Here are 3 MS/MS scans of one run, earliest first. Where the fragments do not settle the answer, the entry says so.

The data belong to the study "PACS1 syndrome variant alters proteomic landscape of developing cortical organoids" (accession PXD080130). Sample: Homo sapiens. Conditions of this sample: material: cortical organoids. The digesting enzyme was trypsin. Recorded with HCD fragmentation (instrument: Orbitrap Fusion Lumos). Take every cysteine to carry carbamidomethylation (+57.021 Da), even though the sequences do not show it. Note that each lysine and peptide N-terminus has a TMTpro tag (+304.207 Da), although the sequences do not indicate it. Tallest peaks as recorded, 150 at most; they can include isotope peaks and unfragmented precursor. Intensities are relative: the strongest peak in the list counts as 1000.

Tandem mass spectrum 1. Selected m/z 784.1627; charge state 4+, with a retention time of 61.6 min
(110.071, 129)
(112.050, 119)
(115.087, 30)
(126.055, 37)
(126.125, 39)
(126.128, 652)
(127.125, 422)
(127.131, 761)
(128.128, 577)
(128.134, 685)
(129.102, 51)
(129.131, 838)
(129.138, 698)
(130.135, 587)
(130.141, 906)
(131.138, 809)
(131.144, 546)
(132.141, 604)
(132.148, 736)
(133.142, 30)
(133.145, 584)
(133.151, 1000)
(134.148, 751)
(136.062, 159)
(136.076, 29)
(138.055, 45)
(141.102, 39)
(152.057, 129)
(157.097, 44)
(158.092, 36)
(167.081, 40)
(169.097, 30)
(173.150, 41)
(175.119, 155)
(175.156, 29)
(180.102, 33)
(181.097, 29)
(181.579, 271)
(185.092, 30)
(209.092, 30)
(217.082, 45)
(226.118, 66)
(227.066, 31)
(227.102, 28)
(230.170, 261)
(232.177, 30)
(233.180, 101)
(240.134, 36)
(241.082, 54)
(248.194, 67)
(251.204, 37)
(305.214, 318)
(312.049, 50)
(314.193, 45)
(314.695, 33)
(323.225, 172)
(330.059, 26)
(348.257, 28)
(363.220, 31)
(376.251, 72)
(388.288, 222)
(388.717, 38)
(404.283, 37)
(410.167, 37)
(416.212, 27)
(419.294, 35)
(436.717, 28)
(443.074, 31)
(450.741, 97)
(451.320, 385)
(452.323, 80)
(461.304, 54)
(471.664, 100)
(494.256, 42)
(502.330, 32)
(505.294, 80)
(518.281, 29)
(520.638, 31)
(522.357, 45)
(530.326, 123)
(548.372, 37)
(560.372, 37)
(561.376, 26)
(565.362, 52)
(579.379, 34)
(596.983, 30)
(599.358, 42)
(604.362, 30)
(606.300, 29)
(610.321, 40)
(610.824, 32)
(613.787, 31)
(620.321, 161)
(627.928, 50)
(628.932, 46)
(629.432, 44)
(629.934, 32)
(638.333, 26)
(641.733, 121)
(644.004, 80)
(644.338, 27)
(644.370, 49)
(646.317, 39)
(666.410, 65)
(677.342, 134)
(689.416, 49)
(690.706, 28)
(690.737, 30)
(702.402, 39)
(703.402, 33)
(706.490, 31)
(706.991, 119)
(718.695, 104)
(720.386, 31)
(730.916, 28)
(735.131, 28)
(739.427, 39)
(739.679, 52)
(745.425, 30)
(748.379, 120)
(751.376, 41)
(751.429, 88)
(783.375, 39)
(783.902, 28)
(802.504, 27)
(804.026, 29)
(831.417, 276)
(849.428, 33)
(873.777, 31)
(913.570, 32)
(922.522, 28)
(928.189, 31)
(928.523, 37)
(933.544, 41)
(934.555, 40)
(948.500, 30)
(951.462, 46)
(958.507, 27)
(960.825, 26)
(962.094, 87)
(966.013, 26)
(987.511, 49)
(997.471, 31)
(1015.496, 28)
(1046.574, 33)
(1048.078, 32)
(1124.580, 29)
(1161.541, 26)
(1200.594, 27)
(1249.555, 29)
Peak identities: y1 at 451.320, y4^2 at 706.991, y4^3 at 471.664, b1 at 376.251, b2 at 505.294, b3 at 620.321, b4 at 677.342, b5 at 748.379, b6 at 849.428, y8-H3PO4^2 at 913.570, y9-H3PO4^2 at 962.094, b6-H2O at 831.417, b8-H3PO4 at 1015.496, a1 at 348.257, a5 at 720.386, whole tag at 305.214, reporter at 126.125, reporter at 126.128, reporter at 127.125, reporter at 127.131, reporter at 128.128, reporter at 128.134, reporter at 129.131, reporter at 129.138, reporter at 130.135, reporter at 130.141, reporter at 131.138, reporter at 131.144, reporter at 132.141, reporter at 132.148, reporter at 133.142, reporter at 133.145, reporter at 133.151, reporter at 134.148, y1 isotope at 452.323
Top candidate: AEDGATPS[+79.9663]PSNET[+79.9663]PKKK
Certainty: 60%
Runners-up: AEDGATPS[+79.9663]PS[+79.9663]NETPKKK (25%); AEDGAT[+79.9663]PSPSNET[+79.9663]PKKK (10%)
Same sequence; the site is what is uncertain.

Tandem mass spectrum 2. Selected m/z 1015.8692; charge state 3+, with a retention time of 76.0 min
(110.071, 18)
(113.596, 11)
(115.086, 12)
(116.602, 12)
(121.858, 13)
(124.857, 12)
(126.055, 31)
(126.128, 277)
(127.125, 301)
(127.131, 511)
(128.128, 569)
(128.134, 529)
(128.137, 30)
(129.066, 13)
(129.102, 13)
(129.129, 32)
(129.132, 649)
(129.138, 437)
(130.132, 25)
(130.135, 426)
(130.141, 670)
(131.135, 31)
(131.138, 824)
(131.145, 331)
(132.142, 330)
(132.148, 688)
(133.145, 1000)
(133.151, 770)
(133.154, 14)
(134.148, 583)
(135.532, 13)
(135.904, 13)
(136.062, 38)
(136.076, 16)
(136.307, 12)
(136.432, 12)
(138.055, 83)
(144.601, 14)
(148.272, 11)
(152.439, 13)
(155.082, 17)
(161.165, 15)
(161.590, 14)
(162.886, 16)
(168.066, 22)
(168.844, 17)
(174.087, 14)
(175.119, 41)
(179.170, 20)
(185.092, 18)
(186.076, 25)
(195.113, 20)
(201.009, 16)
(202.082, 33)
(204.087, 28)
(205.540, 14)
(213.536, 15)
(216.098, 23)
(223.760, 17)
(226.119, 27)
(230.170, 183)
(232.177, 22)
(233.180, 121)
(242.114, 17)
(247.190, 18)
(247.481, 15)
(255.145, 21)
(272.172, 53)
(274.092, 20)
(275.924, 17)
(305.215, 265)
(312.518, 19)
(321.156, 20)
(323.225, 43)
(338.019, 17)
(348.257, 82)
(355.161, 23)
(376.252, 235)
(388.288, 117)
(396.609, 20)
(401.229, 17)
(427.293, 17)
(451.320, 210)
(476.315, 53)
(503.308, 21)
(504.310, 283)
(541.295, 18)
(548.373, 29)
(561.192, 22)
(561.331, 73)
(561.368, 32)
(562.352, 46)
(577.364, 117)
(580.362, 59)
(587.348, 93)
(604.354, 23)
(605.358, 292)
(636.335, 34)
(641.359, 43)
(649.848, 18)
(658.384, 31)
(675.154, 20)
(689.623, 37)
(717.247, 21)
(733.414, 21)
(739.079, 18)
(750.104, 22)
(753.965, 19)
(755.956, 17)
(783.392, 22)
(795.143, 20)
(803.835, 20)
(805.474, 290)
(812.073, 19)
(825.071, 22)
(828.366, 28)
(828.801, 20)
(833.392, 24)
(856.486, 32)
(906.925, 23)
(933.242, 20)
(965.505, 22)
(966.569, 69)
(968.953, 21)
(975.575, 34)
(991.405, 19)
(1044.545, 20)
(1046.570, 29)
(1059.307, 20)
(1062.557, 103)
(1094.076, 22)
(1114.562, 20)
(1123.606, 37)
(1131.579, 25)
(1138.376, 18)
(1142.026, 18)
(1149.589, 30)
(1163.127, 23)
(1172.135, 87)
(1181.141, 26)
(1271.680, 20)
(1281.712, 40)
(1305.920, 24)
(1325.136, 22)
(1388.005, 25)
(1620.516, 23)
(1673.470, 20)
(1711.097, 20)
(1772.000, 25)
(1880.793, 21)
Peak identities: y1 at 451.320, y2 at 580.362, y4 at 805.474, y5 at 965.505, y6 at 1062.557, y7 at 1149.589, b1 at 376.252, b2 at 504.310, b3 at 605.358, b6 at 856.486, y2-H2O at 562.352, y6-H2O at 1044.545, y7-H2O at 1131.579, y14-H3PO4^2 at 1046.570, y16-H3PO4^2 at 1123.606, y17-H3PO4^2 at 1172.135, b3-H2O at 587.348, a1 at 348.257, a2 at 476.315, a3 at 577.364, internal-PG at 155.082, internal-SP at 185.092, internal-PP at 195.113, internal-PQ at 226.119, internal-PQE at 355.161, whole tag at 305.215, reporter at 126.128, reporter at 127.125, reporter at 127.131, reporter at 128.128, reporter at 128.134, reporter at 128.137, reporter at 129.129, reporter at 129.132, reporter at 129.138, reporter at 130.132, reporter at 130.135, reporter at 130.141, reporter at 131.135, reporter at 131.138, reporter at 131.145, reporter at 132.142, reporter at 132.148, reporter at 133.145, reporter at 133.151, reporter at 133.154, reporter at 134.148
Top candidate: AQTPPGPS[+79.9663]LSGSKSPCPQEK
Certainty: 55%
Runners-up: AQTPPGPSLS[+79.9663]GSKSPCPQEK (20%); AQTPPGPSLSGSKS[+79.9663]PCPQEK (10%); AQTPPGPSLSGS[+79.9663]KSPCPQEK (10%)
Same sequence; the site is what is uncertain.

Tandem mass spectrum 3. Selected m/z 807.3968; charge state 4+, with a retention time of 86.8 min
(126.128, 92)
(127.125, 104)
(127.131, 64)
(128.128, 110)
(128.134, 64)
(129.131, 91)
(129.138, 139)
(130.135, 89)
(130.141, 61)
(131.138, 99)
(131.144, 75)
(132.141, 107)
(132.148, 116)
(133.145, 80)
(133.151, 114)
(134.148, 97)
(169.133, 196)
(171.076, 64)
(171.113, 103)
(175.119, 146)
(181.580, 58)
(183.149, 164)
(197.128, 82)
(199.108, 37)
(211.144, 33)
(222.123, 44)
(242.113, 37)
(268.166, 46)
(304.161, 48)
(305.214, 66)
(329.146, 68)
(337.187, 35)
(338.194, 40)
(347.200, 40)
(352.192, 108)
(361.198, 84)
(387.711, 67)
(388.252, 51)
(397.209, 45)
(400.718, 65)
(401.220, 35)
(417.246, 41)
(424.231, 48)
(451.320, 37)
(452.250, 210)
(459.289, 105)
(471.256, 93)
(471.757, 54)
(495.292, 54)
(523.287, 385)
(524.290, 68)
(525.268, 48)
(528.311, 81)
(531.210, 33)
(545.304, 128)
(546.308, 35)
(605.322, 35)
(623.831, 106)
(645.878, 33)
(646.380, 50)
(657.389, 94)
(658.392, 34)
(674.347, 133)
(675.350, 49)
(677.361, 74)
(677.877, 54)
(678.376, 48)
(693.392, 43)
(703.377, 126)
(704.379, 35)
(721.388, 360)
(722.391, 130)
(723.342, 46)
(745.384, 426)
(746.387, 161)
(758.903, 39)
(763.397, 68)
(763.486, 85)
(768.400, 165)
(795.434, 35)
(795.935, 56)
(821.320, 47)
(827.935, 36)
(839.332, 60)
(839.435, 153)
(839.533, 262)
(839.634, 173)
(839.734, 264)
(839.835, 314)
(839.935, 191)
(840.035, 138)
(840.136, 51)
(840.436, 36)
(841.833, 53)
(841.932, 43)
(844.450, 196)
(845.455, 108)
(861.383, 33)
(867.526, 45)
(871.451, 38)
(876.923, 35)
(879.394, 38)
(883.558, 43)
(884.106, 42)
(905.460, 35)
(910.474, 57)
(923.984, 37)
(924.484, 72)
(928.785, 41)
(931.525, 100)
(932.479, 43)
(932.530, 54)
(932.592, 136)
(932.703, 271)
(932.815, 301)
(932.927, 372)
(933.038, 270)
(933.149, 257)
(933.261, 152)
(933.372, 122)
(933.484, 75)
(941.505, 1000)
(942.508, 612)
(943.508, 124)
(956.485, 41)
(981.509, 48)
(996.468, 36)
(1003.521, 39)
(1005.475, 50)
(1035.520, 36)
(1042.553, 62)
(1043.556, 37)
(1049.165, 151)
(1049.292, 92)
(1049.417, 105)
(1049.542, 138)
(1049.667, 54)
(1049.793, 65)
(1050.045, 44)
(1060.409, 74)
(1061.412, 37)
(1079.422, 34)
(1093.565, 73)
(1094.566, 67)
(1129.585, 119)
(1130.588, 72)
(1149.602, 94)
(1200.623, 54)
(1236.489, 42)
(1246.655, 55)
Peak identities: y1 at 175.119, y2 at 304.161, y3 at 417.246, y4 at 545.304, y5 at 674.347, y6 at 745.384, y7 at 844.450, y8 at 941.505, y8^2 at 471.256, y9 at 1042.553, y10 at 1129.585, y11 at 1200.623, b1 at 452.250, b2 at 523.287, b4 at 721.388, b6 at 931.525, y8-NH3 at 924.484, b2-CH4SO at 459.289, b4-CH4SO at 657.389, b4-H2O at 703.377, b6-CH4SO at 867.526, b10-H3PO4^2 at 677.877, a2 at 495.292, a4 at 693.392, internal-PVA at 268.166, internal-AEQ at 329.146, internal-PVAE at 397.209, internal-PVAEQ at 525.268, whole tag at 305.214, reporter at 126.128, reporter at 127.125, reporter at 127.131, reporter at 128.128, reporter at 128.134, reporter at 129.131, reporter at 129.138, reporter at 130.135, reporter at 130.141, reporter at 131.138, reporter at 131.144, reporter at 132.141, reporter at 132.148, reporter at 133.145, reporter at 133.151, reporter at 134.148, y8^2 isotope at 471.757, b2 isotope at 524.290, y4 isotope at 546.308, b4-CH4SO isotope at 658.392, y5 isotope at 675.350, b10-H3PO4^2 isotope at 678.376, b4-H2O isotope at 704.379, b4 isotope at 722.391, y6 isotope at 746.387, y7 isotope at 845.455, b6 isotope at 932.530, y8 isotope at 942.508, y8 2nd isotope at 943.508, y9 isotope at 1043.556, y10 isotope at 1130.588
Top candidate: M[+15.9949]APTPIPTRS[+79.9663]PSDSSTASTPVAEQIER
Certainty: 70%
Runners-up: M[+15.9949]APTPIPT[+79.9663]RSPSDSSTASTPVAEQIER (15%)
Same sequence; the site is what is uncertain.